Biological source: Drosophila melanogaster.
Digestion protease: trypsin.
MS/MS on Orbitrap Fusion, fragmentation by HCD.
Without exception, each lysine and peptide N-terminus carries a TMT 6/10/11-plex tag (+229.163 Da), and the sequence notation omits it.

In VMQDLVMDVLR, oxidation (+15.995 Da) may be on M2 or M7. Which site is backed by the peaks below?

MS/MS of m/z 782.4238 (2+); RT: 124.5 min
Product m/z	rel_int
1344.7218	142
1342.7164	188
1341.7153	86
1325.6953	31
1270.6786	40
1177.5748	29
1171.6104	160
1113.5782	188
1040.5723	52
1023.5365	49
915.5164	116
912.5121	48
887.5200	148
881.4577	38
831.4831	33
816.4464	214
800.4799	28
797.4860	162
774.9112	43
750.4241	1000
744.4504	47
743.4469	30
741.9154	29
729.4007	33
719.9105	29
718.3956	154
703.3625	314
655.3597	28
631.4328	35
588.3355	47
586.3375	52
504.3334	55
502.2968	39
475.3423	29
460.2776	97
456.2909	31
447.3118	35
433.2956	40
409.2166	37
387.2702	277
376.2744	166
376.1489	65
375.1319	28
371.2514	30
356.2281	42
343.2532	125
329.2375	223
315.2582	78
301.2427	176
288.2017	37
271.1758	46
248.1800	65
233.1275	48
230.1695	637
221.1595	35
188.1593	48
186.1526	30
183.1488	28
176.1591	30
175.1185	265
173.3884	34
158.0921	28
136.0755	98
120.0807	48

Site: M7. Peptide: VMQDLVM[Oxidation]DVLR. The modification must be on M7, not on M2, to fit b4 at 703.3625, b5 at 816.4464 and b6 at 915.5164.

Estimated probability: 99%
Annotated peaks:
* 158.0921 = y1-NH3
* 175.1185 = y1
* 230.1695 = intact tag
* 271.1758 = y2-NH3
* 288.2017 = y2
* 301.2427 = a1
* 329.2375 = b1
* 375.1319 = MQD internal
* 387.2702 = y3
* 460.2776 = b2
* 502.2968 = y4
* 588.3355 = b3
* 703.3625 = b4
* 750.4241 = precursor-CH4SO^2+
* 797.4860 = y7-CH4SO
* 816.4464 = b5
* 887.5200 = a6
* 912.5121 = y8-CH4SO
* 915.5164 = b6
* 1040.5723 = y9-CH4SO
* 1113.5782 = b8-CH4SO
* 1171.6104 = y10-CH4SO
* 1177.5748 = b8